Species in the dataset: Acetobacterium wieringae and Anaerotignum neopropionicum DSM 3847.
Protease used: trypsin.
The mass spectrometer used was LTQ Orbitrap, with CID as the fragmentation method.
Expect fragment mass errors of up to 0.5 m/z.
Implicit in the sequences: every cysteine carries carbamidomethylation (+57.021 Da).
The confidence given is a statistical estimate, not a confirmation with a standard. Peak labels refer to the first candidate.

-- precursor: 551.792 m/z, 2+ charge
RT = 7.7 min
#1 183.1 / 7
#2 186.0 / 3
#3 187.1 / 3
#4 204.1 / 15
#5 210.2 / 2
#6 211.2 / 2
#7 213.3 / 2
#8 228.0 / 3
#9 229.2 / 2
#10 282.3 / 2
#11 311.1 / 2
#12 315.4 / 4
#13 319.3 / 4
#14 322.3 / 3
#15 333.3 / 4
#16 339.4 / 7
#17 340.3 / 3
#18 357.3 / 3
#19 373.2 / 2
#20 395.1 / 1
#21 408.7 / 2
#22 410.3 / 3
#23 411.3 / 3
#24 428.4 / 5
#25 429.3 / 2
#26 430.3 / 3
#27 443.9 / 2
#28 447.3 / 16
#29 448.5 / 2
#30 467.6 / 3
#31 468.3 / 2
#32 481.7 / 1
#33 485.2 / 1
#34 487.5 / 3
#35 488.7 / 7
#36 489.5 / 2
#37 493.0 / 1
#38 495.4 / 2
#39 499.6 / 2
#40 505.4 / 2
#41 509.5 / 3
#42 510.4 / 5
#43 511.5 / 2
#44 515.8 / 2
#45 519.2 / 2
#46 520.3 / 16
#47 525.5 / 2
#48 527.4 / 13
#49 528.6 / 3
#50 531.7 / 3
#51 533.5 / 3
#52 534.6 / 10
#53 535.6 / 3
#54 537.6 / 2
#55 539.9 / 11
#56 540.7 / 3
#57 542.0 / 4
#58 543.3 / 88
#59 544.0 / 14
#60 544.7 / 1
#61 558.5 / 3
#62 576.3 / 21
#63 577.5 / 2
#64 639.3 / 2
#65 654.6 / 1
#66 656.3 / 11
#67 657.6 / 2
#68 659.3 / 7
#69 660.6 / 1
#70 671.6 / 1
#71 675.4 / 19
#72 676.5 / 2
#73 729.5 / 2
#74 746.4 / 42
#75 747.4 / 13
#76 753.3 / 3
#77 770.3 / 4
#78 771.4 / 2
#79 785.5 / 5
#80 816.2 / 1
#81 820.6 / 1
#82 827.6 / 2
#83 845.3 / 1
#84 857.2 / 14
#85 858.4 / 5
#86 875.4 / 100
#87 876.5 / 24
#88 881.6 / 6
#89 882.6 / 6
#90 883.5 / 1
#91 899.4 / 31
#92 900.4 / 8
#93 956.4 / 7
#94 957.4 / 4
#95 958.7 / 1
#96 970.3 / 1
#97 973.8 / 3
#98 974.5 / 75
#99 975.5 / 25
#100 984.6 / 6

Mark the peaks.
mz,ion
204.1,y2 +GK
333.3,y3 +E
447.3,y4 +N
576.3,y5 +E
675.4,y6 +V
746.4,y7 +A
875.4,y8 +E
974.5,y9 +V
357.3,b3 +KVE
428.4,b4 +A
527.4,b5 +V
656.3,b6 +E
770.3,b7 +N
899.4,b8 +E
187.1,y2-NH3
430.3,y4-NH3
858.4,y8-NH3
210.2,b2-H2O
410.3,b4-H2O
510.4,b5-NH3
753.3,b7-NH3
543.3,parent-H2O++
676.5,y6 13C
747.4,y7 13C
771.4,b7 13C
876.5,y8 13C
900.4,b8 13C
975.5,y9 13C

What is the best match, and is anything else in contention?
KVEAVENEGK
Reliability: very strong

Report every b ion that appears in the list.
b3, b4, b5, b6, b7 and b8.